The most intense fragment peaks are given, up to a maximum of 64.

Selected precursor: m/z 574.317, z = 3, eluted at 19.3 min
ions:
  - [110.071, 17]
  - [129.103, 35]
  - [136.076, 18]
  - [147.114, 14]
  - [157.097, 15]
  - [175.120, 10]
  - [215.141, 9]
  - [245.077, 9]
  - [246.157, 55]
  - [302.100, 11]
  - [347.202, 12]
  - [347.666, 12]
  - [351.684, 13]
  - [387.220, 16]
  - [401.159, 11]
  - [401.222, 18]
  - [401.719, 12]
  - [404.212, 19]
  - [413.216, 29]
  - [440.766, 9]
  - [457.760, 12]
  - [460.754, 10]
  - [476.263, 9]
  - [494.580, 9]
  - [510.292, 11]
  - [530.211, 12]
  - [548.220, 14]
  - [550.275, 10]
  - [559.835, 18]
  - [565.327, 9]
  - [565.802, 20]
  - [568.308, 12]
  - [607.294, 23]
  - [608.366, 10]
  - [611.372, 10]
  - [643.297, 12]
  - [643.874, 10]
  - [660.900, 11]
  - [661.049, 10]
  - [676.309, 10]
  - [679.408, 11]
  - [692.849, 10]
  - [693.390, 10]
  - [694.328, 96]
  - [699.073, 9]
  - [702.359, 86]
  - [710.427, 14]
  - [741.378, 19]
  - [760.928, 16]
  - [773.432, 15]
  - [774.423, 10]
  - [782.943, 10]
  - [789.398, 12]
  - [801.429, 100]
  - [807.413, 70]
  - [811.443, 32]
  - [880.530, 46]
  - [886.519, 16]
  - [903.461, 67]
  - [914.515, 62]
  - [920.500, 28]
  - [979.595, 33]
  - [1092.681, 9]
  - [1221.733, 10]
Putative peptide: GYRVPEVLLSGHHEK (good)
PTMs: none
Theoretical neutral mass: 1719.9057 Da
Share of listed intensity explained: 56%
Cleavages seen: 9 of 14
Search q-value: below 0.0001
Source protein: tRNA (guanine-N(1)-)-methyltransferase (trmD, A0A1M6KUN3)
Position in protein: 189-203
Observed mass: 1719.929 Da
Order not fixed by the main ion series: G1-V4, P5-E6, H13-E14
Peaks accounted for: imm H at 110.071, y1-H2O+ at 129.103, imm Y at 136.076, y1+ at 147.114, y6++ at 347.666, b6++ at 351.684, b7++ at 401.222, y7++ at 404.212, y3+ at 413.216, b8++ at 457.760, y8++ at 460.754, b4+ at 476.263, y9++ at 510.292, y4+ at 550.275, y10-H2O++ at 565.802, prec-H2O+++ at 568.308, y5+ at 607.294, y6+ at 694.328, b6+ at 702.359, a7+ at 773.432, y7-H2O+ at 789.398, b7+ at 801.429, y7+ at 807.413, a8+ at 886.519, b8+ at 914.515, y8+ at 920.500

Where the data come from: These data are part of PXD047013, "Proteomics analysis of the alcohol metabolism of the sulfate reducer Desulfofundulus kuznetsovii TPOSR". The sample was obtained from Desulfofundulus sp. TPOSR. The sample: strain: TPOSR (DSM 110707); genome: GCF_011393055.1; material: cells; treatment: lactate (20 mM) as electron donor; time: mid-exponential phase. The enzyme used for digestion was trypsin. Precursors were fragmented using HCD; instrument: Orbitrap Exploris 480.